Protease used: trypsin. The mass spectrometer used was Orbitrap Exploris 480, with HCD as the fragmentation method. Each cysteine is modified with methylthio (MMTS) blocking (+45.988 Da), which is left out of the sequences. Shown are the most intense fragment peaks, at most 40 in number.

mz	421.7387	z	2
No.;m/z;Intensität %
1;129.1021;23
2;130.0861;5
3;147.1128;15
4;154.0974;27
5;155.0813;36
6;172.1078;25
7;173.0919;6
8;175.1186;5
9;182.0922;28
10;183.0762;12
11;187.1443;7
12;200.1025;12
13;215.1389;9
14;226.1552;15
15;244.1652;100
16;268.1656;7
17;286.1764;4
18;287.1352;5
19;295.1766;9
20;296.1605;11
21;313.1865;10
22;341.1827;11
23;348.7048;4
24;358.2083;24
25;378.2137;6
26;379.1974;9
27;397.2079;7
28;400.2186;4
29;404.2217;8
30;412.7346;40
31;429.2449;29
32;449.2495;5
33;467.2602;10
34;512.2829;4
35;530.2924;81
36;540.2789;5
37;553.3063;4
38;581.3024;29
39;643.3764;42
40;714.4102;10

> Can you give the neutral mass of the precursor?
841.463 Da = 2 × (m/z − 1.00728).

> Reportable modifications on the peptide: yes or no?
No, there is none to report.

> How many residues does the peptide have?
Residues: 8.

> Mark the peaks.
y1	147.1128
y2	244.1652
y3	358.2083
y4	429.2449
y5	530.2924
y6	643.3764
y7	714.4102
b2	200.1025
b3	313.1865
y1-H2O	129.1021
y1-NH3	130.0861
y2-H2O	226.1552
y3-NH3	341.1827
y5-H2O	512.2829
y7-H2O++	348.7048
b2-H2O	182.0922
b2-NH3	183.0762
b3-H2O	295.1766
b3-NH3	296.1605
b4-NH3	397.2079
b5-H2O	467.2602
b6-H2O	581.3024
a2	172.1078
precursor-H2O++	412.7346
TA-H2O internal	155.0813
TA internal	173.0919
LT-CO internal	187.1443
LT internal	215.1389
ALT-H2O internal	268.1656
ALT internal	286.1764
TAN internal	287.1352
LTAN internal	400.2186

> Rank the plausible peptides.
QALTANPK
Confidence: 0.99

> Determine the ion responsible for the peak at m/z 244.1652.
Assignment for m/z 244.1652: y2, i.e. the last 2 residues (PK), charge 1+.

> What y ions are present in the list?
y1, y2, y3, y4, y5, y6 and y7.

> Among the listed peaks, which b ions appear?
b2 and b3.